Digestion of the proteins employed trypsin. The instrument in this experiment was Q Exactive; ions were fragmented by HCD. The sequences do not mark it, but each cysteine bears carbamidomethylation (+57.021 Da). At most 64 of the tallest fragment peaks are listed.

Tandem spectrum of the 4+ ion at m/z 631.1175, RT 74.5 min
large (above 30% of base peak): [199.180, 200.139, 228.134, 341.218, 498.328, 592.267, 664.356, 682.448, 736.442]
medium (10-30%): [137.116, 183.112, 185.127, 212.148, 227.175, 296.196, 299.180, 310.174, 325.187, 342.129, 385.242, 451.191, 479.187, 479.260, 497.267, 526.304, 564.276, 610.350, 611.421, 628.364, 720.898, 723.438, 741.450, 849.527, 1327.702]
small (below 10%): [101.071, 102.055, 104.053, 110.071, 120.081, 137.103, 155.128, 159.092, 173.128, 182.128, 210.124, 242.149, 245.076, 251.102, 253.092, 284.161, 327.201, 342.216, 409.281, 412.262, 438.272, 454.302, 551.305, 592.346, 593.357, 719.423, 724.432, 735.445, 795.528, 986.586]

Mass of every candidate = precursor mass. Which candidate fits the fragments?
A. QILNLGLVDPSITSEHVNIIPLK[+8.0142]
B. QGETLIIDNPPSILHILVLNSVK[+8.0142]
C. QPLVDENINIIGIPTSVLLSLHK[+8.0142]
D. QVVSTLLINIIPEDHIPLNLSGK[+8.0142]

Candidate D, QVVSTLLINIIPEDHIPLNLSGK[+8.0142].

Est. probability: 99%
Assigned peaks: a1 101.071, imm E 102.055, imm H 110.071, y1-H2O 137.116, y1 155.128, internal LL-CO 199.180, a2 200.139, b2-H2O 210.124, y2 212.148, internal LL 227.175, b2 228.134, internal ED 245.076, internal DH 253.092, y3 299.180, b3-NH3 310.174, internal PLN 325.187, b3 327.201, internal LIN 341.218, internal PED 342.129, y4 412.262, internal NIIP 438.272, internal LLIN 454.302, internal PEDH 479.187, b5-H2O 497.267, y5 526.304, y10++ 551.305, internal PEDHI 592.267, b6-H2O 610.350, b6 628.364, y12++ 664.356, y7-NH3 719.423, y13++ 720.898, b7-H2O 723.438, y7 736.442, b7 741.450, y8 849.527, y9 986.586, y12 1327.702